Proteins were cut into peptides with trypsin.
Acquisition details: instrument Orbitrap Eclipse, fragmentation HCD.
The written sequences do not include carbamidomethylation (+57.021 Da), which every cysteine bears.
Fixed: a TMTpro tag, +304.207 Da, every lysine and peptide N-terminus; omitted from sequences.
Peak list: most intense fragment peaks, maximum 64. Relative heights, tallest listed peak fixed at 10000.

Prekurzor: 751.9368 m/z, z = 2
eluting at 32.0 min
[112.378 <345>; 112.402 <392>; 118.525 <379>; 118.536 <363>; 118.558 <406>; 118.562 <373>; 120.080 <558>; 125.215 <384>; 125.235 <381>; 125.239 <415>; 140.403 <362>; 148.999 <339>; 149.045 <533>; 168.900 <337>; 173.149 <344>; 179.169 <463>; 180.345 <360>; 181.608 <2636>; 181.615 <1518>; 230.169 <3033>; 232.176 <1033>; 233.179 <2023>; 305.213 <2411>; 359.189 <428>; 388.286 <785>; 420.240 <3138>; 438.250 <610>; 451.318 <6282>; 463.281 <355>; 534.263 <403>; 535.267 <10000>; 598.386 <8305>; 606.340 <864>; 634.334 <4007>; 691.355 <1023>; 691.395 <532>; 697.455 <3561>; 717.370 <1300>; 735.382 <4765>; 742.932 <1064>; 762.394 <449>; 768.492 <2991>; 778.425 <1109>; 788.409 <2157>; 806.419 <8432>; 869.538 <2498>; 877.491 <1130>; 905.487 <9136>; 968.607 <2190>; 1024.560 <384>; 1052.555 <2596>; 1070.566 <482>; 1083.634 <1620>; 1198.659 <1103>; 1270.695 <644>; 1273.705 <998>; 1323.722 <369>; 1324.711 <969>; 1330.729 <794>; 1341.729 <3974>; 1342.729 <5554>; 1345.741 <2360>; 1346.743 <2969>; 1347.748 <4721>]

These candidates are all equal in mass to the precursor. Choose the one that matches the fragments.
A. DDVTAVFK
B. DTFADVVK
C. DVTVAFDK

Candidate A. The b and y ions that match come to 14 for A, 4 for B and 4 for C.

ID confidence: 0.99
Fragment ions: F immonium 120.080, whole tag 305.213, b1 420.240, y1 451.318, b2 535.267, y2 598.386, a3 606.340, b3 634.334, y3 697.455, b4-H2O 717.370, b4 735.382, prec-H2O^2+ 742.932, y4 768.492, a5 778.425, b5-H2O 788.409, b5 806.419, y5 869.538, a6 877.491, b6 905.487, y6 968.607, a7 1024.560, b7 1052.555, y7 1083.634